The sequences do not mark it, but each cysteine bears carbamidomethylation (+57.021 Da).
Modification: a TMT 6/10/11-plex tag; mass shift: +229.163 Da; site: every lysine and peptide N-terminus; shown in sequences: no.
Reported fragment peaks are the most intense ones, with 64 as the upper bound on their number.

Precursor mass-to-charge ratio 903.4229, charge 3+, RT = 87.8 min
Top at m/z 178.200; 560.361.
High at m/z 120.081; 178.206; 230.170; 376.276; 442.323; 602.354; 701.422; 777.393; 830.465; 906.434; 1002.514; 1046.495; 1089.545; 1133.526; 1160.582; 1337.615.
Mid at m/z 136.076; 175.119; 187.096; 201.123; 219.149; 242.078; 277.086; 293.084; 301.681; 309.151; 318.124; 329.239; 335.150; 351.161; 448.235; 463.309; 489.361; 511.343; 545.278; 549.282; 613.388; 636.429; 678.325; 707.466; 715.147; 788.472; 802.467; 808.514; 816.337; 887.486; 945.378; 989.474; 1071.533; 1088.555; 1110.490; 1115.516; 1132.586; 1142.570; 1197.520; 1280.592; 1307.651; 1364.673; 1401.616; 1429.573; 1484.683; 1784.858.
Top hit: VICVEGDSAFGFSGM[Oxidation]EVETICR (99%)
Monoisotopic mass: 2707.2495 Da | Error: -1.0 ppm | Cleavages seen: 20 of 21 | From protein: 2-hydroxyacyl-CoA lyase 1 (Hacl1, Q9QXE0) | Residues whose order the peaks leave open: G14-M15
Fragment matches: 120.081 -> immonium F; 175.119 -> y1+; 230.170 -> whole tag; 277.086 -> internal M[Oxidation]E; 318.124 -> y2-NH3+; 329.239 -> b1+; 335.150 -> y2+; 442.323 -> b2+; 448.235 -> y3+; 549.282 -> y4+; 602.354 -> b3+; 678.325 -> y5+; 701.422 -> b4+; 777.393 -> y6+; 802.467 -> a5+; 830.465 -> b5+; 887.486 -> b6+; 906.434 -> y7+; 989.474 -> y8-CH4SO+; 1002.514 -> b7+; 1046.495 -> y9-CH4SO+; 1071.533 -> b8-H2O+; 1089.545 -> b8+; 1110.490 -> y9+; 1132.586 -> a9+; 1133.526 -> y10-CH4SO+; 1142.570 -> b9-H2O+; 1160.582 -> b9+; 1197.520 -> y10+; 1280.592 -> y11-CH4SO+; 1307.651 -> b10+; 1337.615 -> y12-CH4SO+; 1364.673 -> b11+; 1401.616 -> y12+; 1484.683 -> y13-CH4SO+

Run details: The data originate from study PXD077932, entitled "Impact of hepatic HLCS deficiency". The sample was prepared from Mus musculus. Experimental condition: run type: fraction series; material: liver; genotype: Hlcs floxed; time: 24 h fasted; tmt mix: eGFP-injected control and iCre-injected Hlcs liver knockout; fraction: 13. Proteins were proteolysed with trypsin. Spectra from Orbitrap Fusion Lumos, fragmentation method HCD.